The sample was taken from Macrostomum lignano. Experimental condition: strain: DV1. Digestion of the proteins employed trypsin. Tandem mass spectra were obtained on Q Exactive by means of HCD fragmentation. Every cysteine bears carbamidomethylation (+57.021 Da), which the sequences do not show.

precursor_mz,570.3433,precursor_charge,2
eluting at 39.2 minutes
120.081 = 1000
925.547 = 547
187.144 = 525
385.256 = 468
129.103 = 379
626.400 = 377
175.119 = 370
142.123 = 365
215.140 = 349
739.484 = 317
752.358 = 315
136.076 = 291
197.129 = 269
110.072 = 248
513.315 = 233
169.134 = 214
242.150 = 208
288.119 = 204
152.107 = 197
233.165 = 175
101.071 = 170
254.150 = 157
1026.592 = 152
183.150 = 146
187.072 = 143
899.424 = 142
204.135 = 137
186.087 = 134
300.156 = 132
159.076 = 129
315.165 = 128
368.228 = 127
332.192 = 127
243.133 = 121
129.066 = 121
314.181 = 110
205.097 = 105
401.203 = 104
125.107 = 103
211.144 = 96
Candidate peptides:
* LTGELLQPLR	0.99
Modified residues: none
Elemental formula: C51H90N14O15
Theoretical neutral mass: 1138.6710 Da
Bonds covered: 7 of 9
Order not fixed by the main ion series: G3-E4, P8-L9
Matched peaks: 101.071 [immonium Q], 159.076 [internal TG], 175.119 [y1], 183.150 [internal PL-28], 187.072 [internal GE], 187.144 [a2], 197.129 [b2-18], 211.144 [internal PL], 215.140 [b2], 243.133 [internal EL], 254.150 [b3-18], 288.119 [internal TGE], 300.156 [internal GEL], 368.228 [y3-17], 385.256 [y3], 401.203 [b4], 513.315 [y4], 626.400 [y5], 739.484 [y6], 925.547 [y8], 1026.592 [y9]
Apparently also in the isolation window: GALFGFSEQGK, 2+, precursor 570.79. Ions: 129.066 [b2], 204.135 [y2], 242.150 [b3], 332.192 [y3], 752.358 [y7], 899.424 [y8]